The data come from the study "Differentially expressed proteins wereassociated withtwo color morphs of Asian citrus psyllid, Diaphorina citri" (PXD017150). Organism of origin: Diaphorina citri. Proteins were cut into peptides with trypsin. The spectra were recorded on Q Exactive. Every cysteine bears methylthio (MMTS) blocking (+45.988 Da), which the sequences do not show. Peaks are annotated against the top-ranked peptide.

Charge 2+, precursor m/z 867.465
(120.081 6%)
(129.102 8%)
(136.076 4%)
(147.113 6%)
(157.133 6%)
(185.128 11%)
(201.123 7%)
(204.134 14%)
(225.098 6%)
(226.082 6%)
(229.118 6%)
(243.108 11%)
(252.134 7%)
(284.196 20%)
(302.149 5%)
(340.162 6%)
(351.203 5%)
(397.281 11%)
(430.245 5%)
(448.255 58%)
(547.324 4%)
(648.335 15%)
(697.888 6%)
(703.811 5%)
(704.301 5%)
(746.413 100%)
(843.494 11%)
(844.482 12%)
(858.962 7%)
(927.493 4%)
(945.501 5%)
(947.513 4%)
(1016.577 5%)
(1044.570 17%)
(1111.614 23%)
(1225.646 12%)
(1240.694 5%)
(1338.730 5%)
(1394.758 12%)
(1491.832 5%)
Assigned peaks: 147.113 y1; 204.134 y2; 351.203 y3; 448.255 y4; 547.324 y5; 1240.694 y12; 1394.758 y14; 697.888 y14^2+; 1491.832 y15; 746.413 y15^2+; 243.108 b2; 340.162 b3; 129.102 y1-18; 430.245 y4-18; 225.098 b2-18; 226.082 b2-17; 201.123 int. VT; 252.134 int. PPG; 302.149 int. PFG; 120.081 immonium F
Peptide call: QNPPGPGLEPVTVPFGK
How sure: near certain
Backbone bonds with an ion: 8 of 16
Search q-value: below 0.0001
Precursor neutral mass: 1732.915 Da
Order taken from the database: Q1-N2, P4-G5, P6-T12